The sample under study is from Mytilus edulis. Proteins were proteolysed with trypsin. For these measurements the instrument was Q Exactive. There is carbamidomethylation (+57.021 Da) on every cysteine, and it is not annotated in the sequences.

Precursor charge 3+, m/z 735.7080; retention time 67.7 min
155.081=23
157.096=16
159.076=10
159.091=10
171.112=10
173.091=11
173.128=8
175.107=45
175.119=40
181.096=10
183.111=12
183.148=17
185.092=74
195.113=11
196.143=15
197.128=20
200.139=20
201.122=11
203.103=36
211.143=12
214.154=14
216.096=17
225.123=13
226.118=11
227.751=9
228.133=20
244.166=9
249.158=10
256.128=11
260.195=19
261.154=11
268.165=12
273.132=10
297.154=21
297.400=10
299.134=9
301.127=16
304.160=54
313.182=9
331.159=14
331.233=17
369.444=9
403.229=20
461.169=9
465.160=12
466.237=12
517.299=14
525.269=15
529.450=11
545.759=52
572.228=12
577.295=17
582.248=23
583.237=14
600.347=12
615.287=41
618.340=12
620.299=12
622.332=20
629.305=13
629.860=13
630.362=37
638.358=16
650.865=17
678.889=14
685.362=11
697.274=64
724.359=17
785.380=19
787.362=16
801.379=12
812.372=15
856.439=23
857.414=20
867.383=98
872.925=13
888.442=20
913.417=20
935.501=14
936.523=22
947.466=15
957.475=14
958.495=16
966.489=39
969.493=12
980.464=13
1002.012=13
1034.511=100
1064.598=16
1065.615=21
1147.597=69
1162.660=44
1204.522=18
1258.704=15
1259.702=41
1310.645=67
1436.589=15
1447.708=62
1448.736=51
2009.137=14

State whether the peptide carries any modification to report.
The answer is no.

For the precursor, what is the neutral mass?
Computed: 2204.102 Da. Method: (m/z − 1.00728) × 3.

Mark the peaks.
260.195 is y(2), 331.233 is y(3), 517.299 is y(5), 618.340 is y(6), 947.466 is y(10), 1034.511 is y(11), 1147.597 is y(12), 1310.645 is y(13), 1447.708 is y(14), 724.359 is y(14)++, 888.442 is y(17)++, 966.489 is y(19)++, 1002.012 is y(20)++, 203.103 is b(2), 331.159 is b(4), 957.475 is y(19)-H2O++, 185.092 is b(2)-H2O, 256.128 is b(3)-H2O, 577.295 is b(11)-H2O++, 785.380 is b(16)-H2O++, 175.107 is a(2), 216.096 is internal GGT, 228.133 is internal AGV, 466.237 is internal TNIH

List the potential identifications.
TTAGVTNIHYISGGTNTADALK - 99%